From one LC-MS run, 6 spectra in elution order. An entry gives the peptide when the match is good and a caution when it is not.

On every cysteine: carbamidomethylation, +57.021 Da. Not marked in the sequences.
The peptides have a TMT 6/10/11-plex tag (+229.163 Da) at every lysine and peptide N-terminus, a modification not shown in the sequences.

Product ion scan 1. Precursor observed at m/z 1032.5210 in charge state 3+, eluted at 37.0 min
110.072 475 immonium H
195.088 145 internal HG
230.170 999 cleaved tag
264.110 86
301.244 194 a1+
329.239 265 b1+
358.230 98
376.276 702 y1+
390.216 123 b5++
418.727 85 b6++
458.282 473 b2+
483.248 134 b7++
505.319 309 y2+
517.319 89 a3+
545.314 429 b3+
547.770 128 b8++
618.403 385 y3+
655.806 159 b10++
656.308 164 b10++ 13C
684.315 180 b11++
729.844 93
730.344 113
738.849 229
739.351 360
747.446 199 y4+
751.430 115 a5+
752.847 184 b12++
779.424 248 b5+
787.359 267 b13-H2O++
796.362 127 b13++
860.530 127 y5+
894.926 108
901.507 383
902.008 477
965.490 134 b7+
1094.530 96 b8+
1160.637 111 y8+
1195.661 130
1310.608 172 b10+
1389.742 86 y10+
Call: VESPHGEETDGHSLTQEGNLELEK picked at isotope +2 (0.99)
Bonds covered: 18 of 23
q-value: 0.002
Species: Mus musculus

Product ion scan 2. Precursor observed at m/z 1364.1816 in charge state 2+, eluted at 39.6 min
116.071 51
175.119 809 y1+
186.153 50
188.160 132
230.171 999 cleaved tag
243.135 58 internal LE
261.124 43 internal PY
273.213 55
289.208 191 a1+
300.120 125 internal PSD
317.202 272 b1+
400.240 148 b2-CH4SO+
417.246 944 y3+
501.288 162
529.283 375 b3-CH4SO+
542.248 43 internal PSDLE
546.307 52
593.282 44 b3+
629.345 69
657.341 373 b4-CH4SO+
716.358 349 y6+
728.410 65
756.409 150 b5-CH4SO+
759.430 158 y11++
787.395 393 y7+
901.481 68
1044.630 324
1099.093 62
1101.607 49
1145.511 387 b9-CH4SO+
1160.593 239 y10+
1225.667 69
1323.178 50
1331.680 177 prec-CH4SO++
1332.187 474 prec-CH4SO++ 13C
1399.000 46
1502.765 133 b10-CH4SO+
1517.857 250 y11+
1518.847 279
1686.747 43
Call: SM[Oxidation]EQVCGGDKPYIAPSDLER picked at isotope +1 (0.90)
Bonds covered: 8 of 19
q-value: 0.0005
Species: Mus musculus

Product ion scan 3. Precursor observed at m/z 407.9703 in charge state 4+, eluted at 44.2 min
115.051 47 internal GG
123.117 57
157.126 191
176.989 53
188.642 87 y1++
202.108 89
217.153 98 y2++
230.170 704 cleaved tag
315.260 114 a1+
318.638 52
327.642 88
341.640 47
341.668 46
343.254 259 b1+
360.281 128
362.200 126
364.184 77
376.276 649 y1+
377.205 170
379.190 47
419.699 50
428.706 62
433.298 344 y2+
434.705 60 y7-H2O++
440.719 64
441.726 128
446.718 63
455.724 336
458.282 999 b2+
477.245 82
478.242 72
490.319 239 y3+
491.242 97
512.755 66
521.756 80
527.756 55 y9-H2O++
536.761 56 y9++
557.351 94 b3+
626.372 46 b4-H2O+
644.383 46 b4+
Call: IDVSVEAASGGK with a calcium ion in place of two protons (+37.947 Da) (unlocalised) (0.90)
Species: Mus musculus

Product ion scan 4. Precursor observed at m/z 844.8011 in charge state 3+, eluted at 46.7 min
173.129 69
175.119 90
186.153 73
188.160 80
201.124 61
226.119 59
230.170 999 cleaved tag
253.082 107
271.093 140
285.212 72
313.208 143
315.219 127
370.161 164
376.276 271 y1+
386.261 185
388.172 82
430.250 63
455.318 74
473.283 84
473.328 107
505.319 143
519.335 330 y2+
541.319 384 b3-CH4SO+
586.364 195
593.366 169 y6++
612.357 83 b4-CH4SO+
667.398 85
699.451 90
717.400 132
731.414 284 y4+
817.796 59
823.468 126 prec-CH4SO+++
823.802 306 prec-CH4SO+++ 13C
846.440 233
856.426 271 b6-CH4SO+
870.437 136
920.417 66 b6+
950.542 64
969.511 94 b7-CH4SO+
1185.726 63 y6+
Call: M[Oxidation]LDAEDIVNTPKPDE[Methyl]K (0.30); alternatively M[Oxidation]LDAEDIVNTPKPD[Methyl]EK (0.05); alternatively something unlisted (0.65)
The doubt is over which residue is modified.

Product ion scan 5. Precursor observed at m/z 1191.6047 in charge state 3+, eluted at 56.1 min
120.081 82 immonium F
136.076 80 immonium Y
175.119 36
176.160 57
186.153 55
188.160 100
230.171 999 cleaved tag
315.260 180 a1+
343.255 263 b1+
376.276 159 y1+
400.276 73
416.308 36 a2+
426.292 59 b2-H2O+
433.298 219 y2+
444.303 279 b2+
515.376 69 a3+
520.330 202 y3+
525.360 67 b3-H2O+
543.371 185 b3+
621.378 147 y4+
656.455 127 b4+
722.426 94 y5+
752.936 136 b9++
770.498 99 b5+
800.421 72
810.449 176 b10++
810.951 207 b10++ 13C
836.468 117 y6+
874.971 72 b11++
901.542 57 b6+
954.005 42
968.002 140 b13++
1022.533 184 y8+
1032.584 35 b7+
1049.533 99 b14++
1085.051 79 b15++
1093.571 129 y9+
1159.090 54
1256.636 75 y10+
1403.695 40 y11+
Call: LTVLNMMKDDEGEYAFYAGENTTSGK picked at isotope +1 (0.99)
Bonds covered: 22 of 25
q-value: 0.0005
Species: Mus musculus

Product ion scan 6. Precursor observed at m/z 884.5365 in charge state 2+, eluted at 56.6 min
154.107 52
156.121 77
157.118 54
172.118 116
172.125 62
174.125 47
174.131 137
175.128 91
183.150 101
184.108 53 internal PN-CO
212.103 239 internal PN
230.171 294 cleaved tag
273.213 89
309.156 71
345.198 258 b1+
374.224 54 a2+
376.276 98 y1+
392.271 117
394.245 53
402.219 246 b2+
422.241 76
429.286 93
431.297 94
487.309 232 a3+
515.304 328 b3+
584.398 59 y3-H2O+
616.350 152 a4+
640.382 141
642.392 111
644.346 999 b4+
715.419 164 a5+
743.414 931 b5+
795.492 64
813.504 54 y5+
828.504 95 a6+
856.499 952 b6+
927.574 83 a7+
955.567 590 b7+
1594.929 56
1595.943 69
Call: DGLEVIVPNP[Oxidation]IK (0.65); alternatively DGLEVIVP[Oxidation]NPIK (0.10); alternatively something unlisted (0.25)
The doubt is over which residue is modified.

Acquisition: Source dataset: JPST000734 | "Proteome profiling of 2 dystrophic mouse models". Species: Mus musculus. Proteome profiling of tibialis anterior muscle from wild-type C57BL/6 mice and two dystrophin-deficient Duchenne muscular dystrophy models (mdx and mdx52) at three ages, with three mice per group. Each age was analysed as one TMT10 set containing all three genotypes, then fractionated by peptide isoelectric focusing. The sample: strain: C57BL/6 background; material: tibialis anterior muscle; health: mixed: healthy and Duchenne muscular dystrophy models; time: 16 weeks of age; multiplexed genotypes: wild type, mdx, mdx52 (3 mice each); fraction: IEF fraction 34. The proteins had been digested by trypsin. Recorded with HCD fragmentation (instrument: Q Exactive).